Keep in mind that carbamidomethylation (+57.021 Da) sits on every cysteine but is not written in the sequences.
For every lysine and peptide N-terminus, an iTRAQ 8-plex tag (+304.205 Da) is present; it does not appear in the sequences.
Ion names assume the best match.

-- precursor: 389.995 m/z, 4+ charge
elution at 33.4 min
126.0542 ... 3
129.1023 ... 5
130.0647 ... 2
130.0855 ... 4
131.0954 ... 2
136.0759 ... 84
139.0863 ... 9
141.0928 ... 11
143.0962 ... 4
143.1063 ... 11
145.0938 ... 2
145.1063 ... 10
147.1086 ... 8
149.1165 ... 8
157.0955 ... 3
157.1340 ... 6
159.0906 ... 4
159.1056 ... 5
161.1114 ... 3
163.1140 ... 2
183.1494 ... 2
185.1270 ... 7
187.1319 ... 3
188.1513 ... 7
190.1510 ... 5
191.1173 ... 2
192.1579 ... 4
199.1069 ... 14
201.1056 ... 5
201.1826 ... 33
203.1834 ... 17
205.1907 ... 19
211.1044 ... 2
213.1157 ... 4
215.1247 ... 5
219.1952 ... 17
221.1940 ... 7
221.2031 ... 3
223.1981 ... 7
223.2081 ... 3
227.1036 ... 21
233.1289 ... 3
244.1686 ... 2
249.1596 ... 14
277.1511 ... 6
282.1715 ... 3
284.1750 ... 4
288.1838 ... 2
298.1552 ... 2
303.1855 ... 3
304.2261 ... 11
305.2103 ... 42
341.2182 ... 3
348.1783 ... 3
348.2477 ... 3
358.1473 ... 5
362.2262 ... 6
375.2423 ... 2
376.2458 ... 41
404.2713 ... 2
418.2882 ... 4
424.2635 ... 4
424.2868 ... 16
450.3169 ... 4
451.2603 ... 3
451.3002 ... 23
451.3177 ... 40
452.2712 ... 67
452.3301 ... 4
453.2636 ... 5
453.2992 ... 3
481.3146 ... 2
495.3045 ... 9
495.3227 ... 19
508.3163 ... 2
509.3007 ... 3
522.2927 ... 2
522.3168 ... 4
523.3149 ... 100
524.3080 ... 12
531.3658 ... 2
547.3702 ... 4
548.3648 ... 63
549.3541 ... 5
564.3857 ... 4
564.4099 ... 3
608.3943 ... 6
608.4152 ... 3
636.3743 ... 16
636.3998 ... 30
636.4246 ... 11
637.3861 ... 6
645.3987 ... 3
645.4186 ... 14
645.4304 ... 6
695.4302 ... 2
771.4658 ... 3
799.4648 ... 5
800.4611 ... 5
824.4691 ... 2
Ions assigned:
136.0759,immonium Y
305.2103,whole tag
424.2868,a1
451.3177,y1
452.2712,b1
495.3227,a2
523.3149,b2
548.3648,y2
608.4152,a3
636.3998,b3
645.4186,y3
771.4658,a4
799.4648,b4
Proposed sequence: FAIYLPPK
Certainty: very high
Share of listed intensity explained: 46% | From protein: S-formylglutathione hydrolase (ESD, A0ABI7ZFB1) | Position in protein: 32-39 | Protein's organism: Felis catus | Residues the ladder does not order: none

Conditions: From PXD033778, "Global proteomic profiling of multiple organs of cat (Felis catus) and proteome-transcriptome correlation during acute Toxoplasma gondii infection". In terms of species, the sample is from Felis catus. The sample: time: 7 days post-infection. The digestion used trypsin. Instrument | TripleTOF 5600.